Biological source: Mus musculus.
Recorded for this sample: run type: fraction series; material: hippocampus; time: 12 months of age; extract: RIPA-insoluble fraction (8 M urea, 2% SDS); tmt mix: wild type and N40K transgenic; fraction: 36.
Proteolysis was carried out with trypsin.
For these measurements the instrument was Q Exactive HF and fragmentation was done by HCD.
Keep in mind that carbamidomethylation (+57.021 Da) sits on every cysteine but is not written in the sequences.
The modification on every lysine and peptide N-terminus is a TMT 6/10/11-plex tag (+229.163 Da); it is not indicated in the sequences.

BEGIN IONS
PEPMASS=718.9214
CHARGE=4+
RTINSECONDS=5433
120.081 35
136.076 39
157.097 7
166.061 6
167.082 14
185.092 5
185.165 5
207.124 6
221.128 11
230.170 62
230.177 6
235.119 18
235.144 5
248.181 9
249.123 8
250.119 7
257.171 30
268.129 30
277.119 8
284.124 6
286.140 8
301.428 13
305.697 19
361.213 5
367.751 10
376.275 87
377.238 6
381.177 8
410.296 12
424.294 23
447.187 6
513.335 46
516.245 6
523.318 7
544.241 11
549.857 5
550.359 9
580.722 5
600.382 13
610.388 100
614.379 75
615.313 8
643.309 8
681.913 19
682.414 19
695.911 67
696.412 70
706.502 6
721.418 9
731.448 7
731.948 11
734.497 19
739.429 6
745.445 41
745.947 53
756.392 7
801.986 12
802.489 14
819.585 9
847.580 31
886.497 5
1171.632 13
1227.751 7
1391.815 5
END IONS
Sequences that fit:
  FKLPPGEYVLVPSTFEPHK 0.99
PTMs: only the fixed ones; Molecular formula: C130[13C]12H217N26[15N]3O33; Theoretical neutral mass: 2871.6507 Da; Explained intensity: 85%; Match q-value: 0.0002; Order not fixed by the main ion series: P4-G6, P12-T14
Peak labels:
- 120.081: imm(F)
- 136.076: imm(Y)
- 157.097: internal PS-28
- 167.082: internal PS-18
- 185.092: internal PS
- 207.124: internal PH-28
- 221.128: internal TF-28
- 230.170: tag ion
- 235.119: internal PH
- 249.123: internal TF
- 257.171: y2^2
- 268.129: internal PST-18
- 277.119: internal FE
- 284.124: internal PGE
- 286.140: internal PST
- 305.697: y3^2
- 361.213: y4-18^2
- 367.751: b2^2
- 376.275: y1
- 377.238: b1
- 381.177: internal PPGE
- 424.294: b3^2
- 447.187: internal PGEY
- 513.335: y2
- 544.241: internal PPGEY
- 549.857: b6^2
- 610.388: y3
- 614.379: b7^2
- 643.309: internal PPGEYV
- 695.911: b8^2
- 696.412: b8^2 isotope
- 706.502: a2
- 721.418: y4-18
- 734.497: b2
- 739.429: y4
- 745.445: b9^2
- 745.947: b9^2 isotope
- 801.986: b10^2
- 802.489: b10^2 isotope
- 819.585: a3
- 847.580: b3
- 886.497: y5
- 1171.632: y8
- 1227.751: b7